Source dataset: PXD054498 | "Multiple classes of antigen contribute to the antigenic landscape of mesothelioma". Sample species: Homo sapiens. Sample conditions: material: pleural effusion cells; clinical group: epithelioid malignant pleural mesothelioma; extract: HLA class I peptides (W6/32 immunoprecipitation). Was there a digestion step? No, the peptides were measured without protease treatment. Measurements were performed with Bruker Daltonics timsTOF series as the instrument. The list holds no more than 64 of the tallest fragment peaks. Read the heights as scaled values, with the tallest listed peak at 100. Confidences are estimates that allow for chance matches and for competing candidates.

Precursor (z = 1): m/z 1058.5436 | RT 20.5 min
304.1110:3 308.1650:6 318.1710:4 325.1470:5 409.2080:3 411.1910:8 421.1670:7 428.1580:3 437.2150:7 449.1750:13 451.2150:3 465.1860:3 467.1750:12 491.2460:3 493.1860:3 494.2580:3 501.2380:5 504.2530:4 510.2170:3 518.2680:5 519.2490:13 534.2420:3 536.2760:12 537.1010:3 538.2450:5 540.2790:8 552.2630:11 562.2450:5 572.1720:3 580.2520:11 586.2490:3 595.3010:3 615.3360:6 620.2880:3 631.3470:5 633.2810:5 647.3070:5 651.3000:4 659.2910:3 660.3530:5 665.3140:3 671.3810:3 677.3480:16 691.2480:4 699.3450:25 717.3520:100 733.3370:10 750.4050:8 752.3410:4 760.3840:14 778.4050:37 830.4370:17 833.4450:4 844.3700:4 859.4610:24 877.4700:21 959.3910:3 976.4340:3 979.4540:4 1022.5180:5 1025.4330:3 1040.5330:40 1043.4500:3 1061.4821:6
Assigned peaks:
519.2490 y4
620.2880 y5 +T
717.3520 y6 +P
830.4370 y7 +I
677.3480 b6
778.4050 b7 +T
877.4700 b8 +V
501.2380 y4-18
699.3450 y6-18
760.3840 b7-18
859.4610 b8-18
750.4050 a7
1040.5330 prec-18
437.2150 int PTHT
536.2760 int PTHTV
ID: EVIPTHTVY - 99%
Error: -7.6 ppm; Intensity explained: 60%; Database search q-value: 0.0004; From protein: Transcriptional adapter 1 (TADA1, Q96BN2); Residues: 289-297; Organism: Homo sapiens; Precursor neutral mass: 1057.536 Da